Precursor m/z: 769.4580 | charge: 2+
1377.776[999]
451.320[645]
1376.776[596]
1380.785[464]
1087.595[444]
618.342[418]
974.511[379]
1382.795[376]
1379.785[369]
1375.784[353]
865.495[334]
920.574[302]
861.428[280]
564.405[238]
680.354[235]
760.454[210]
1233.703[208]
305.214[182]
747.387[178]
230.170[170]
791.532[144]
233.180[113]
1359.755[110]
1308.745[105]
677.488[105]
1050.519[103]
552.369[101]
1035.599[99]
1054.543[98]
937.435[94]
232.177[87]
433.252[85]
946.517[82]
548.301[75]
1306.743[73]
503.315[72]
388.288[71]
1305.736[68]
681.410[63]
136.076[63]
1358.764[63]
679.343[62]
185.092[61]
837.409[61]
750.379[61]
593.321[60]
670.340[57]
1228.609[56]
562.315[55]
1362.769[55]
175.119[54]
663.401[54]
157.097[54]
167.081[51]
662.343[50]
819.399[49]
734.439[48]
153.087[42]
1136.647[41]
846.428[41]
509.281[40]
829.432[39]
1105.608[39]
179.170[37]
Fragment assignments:
451.320  y1 +K[+304.2071]
564.405  y2 +L
677.488  y3 +L
791.532  y4 +N
920.574  y5 +E
1035.599  y6 +D
1136.647  y7 +T
503.315  b2 +[+304.2071]-PT
618.342  b3 +D
747.387  b4 +E
861.428  b5 +N
974.511  b6 +L
1087.595  b7 +L
946.517  a6
760.454  parent-H2O²⁺
305.214  whole tag
Proposed sequence: [+304.2071]-PTDENLLK[+304.2071] 99%
PTMs: a TMTpro tag on the N-terminus and a TMTpro tag on K8
Monoisotopic mass: 1536.9009 Da
From protein: Large ribosomal subunit protein uL15m (Mrpl15, Q9CPR5)
Protein positions: 284-291
Taxon: Mus musculus
Observed mass: 1536.901 Da
Order taken from the database: none

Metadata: This one is from Mus musculus. Streptavidin bead enrichment of biotinylated proteins, on-bead trypsin digestion, TMTpro labelling, pooling, high-pH reversed-phase fractionation (6 or 12 fractions); nanoLC on Accucore C18 with FAIMS on Orbitrap Exploris 480 or Ascend, HCD MS2. Sample conditions: extract: streptavidin-enriched biotinylated proteins; fraction: fraction 5. Digestion: trypsin. MS/MS fragmentation: HCD.